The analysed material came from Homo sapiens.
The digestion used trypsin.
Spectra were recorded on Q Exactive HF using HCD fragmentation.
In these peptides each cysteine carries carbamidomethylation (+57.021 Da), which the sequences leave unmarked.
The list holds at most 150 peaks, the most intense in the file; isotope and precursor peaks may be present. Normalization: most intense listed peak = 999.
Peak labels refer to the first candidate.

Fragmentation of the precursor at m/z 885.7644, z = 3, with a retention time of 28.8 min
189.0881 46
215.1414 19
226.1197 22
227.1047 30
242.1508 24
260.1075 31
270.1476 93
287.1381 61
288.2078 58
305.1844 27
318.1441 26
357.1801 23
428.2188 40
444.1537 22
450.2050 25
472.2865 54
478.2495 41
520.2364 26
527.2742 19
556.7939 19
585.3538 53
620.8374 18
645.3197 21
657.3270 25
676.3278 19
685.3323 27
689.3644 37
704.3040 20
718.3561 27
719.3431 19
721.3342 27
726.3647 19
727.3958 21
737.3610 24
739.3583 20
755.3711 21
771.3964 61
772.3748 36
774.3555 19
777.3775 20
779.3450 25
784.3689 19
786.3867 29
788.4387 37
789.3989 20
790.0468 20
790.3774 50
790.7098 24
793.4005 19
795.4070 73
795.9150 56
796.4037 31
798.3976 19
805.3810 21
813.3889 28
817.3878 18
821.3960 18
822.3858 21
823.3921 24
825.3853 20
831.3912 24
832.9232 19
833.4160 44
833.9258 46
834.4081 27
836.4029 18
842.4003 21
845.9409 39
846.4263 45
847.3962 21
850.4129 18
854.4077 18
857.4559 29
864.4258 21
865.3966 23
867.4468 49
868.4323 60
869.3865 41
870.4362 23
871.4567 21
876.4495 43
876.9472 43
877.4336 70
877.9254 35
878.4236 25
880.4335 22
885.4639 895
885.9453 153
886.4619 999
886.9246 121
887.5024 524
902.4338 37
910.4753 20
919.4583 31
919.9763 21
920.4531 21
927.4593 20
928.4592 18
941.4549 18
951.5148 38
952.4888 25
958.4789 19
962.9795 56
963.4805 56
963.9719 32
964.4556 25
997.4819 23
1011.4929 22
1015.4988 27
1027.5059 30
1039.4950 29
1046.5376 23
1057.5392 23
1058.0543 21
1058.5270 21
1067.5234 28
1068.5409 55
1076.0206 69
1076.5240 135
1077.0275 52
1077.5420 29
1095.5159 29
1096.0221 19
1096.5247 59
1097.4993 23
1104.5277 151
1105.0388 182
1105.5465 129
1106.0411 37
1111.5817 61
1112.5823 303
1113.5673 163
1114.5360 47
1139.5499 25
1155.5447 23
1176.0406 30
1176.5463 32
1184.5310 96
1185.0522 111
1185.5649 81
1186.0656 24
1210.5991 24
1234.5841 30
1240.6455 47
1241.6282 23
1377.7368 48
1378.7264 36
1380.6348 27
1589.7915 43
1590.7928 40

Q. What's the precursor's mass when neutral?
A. 2654.271 Da, found by subtracting 1.00728 from the m/z and multiplying the difference by 3.

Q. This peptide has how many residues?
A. Peptide length = 24 residues.

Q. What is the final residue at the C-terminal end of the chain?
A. The residue is arginine (R).

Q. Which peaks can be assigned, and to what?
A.
| m/z | ion |
|---|---|
| 288.2078 | y2 |
| 771.3964 | y7 |
| 902.4338 | y8 |
| 1112.5823 | y10 |
| 556.7939 | y10++ |
| 1240.6455 | y11 |
| 620.8374 | y11++ |
| 1377.7368 | y12 |
| 689.3644 | y12++ |
| 1589.7915 | y14 |
| 795.4070 | y14++ |
| 845.9409 | y15++ |
| 919.4583 | y16++ |
| 962.9795 | y17++ |
| 1027.5059 | y18++ |
| 1076.0206 | y19++ |
| 1104.5277 | y20++ |
| 189.0881 | b2 |
| 1184.5310 | b22++ |
| 786.3867 | y14-H2O++ |
| 910.4753 | y16-H2O++ |
| 1067.5234 | y19-NH3++ |
| 1095.5159 | y20-H2O++ |
| 270.1476 | b3-H2O |
| 1176.0406 | b22-NH3++ |
| 444.1537 | int. CGPE |
| 795.9150 | y14++ iso1 |
| 963.4805 | y17++ iso1 |
| 1076.5240 | y19++ iso1 |
| 1077.0275 | y19++ iso2 |
| 1096.0221 | y20-H2O++ iso1 |
| 1105.0388 | y20++ iso1 |
| 1105.5465 | y20++ iso2 |
| 1106.0411 | y20++ iso3 |
| 1176.5463 | b22-NH3++ iso1 |
| 1590.7928 | y14 iso1 |

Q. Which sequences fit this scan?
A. {"STVCGPESFTPDHKPLMGEAPELR": 0.99}

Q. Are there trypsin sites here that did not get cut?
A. No.

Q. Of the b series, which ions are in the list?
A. b2 and b22.